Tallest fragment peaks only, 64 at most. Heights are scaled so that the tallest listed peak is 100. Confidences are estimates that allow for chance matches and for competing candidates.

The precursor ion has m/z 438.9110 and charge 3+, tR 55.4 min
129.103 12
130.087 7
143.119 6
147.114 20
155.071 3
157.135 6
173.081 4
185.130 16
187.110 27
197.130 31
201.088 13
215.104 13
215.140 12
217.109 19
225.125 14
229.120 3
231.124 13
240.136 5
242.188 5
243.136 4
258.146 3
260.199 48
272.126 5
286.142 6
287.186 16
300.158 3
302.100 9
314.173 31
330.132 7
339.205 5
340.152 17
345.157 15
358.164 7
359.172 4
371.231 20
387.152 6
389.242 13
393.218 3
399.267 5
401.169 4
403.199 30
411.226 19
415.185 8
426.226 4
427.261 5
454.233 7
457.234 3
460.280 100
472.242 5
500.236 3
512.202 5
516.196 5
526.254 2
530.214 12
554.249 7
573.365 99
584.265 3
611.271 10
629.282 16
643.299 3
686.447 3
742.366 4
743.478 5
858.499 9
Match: ELDVDGIIAEIK
ID confidence: secure
Molecular formula: C58H99N13O21
Precursor error: +2.5 ppm
Matched intensity: 71%
From protein: Keratin, type II cuticular Hb2 (KRT82, Q9NSB4)
Organism: Homo sapiens
Precursor neutral mass: 1313.711 Da
Stretches of unproven order: E1-L2
Fragment annotation:
129.103 12 y1-H2O
130.087 7 y1-NH3
143.119 6 ?
147.114 20 y1
155.071 3 ?
157.135 6 internal IA-CO
173.081 4 ?
185.130 16 internal IA
187.110 27 internal DV-CO
197.130 31 ?
201.088 13 internal AE
215.104 13 internal DV
215.140 12 a2
217.109 19 ?
225.125 14 b2-H2O
229.120 3 internal LD
231.124 13 ?
240.136 5 ?
242.188 5 y2-H2O
243.136 4 b2
258.146 3 ?
260.199 48 y2
272.126 5 internal VDG
286.142 6 internal DGI
287.186 16 y5(2+)
300.158 3 ?
302.100 9 ?
314.173 31 internal IAE
330.132 7 internal DVD
339.205 5 ?
340.152 17 b3-H2O
345.157 15 ?
358.164 7 b3
359.172 4 ?
371.231 20 y3-H2O
387.152 6 internal DVDG
389.242 13 y3
393.218 3 ?
399.267 5 ?
401.169 4 ?
403.199 30 ?
411.226 19 ?
415.185 8 ?
426.226 4 ?
427.261 5 internal IIAE
454.233 7 ?
457.234 3 b4
460.280 100 y4
472.242 5 ?
500.236 3 ?
512.202 5 ?
516.196 5 ?
526.254 2 ?
530.214 12 ?
554.249 7 b5-H2O
573.365 99 y5
584.265 3 ?
611.271 10 b6-H2O
629.282 16 b6
643.299 3 ?
686.447 3 y6
742.366 4 b7
743.478 5 y7
858.499 9 y8

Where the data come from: Species of origin: Homo sapiens. The protein sample was treated with trypsin for digestion. Fragmentation type: HCD.